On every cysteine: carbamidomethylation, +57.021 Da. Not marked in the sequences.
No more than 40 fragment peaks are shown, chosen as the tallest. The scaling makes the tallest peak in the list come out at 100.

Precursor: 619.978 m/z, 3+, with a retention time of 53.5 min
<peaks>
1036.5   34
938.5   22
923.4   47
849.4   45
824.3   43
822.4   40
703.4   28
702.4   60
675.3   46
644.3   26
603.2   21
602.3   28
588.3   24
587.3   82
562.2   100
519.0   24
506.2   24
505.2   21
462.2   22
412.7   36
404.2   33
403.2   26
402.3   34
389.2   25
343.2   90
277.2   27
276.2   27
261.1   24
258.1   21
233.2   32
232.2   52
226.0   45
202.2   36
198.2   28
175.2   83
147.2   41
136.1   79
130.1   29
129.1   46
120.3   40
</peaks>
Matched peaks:
mz,ion
175.2,y1 +R
232.2,y2 +G
404.2,y4 +GD
505.2,y5 +T
562.2,y6 +G
675.3,y7 +L
822.4,y8 +F
824.3,b7
412.7,b7^2
923.4,b8 +V
462.2,b8^2
1036.5,b9 +L
519.0,b9^2
136.1,Imm-Y
Assignment: GLHHTYDVLFLGTGDGR, probability 99%
Mods: none; Monoisotopic mass: 1856.9169 Da; Bond coverage: 9 of 16; Protein match: Semaphorin-4B (SEMA4B, Q9NPR2); Protein's organism: Homo sapiens; Stretches of unproven order: G1-D7, G14-D15

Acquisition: The sample is from Homo sapiens. Sample conditions: run type: fraction series; strain: HCCLM3; material: cultured cells; health: hepatocellular carcinoma; medium: DMEM with 10% fetal bovine serum; extract: whole-cell lysate tryptic peptides, high-pH reversed-phase fractionated; fraction: 6. Enzymatic digestion was performed using trypsin. Mass spectrometer: Q Exactive HF. Fragmentation method: HCD. Low-resolution MS/MS; allow 0.5 m/z on fragment masses.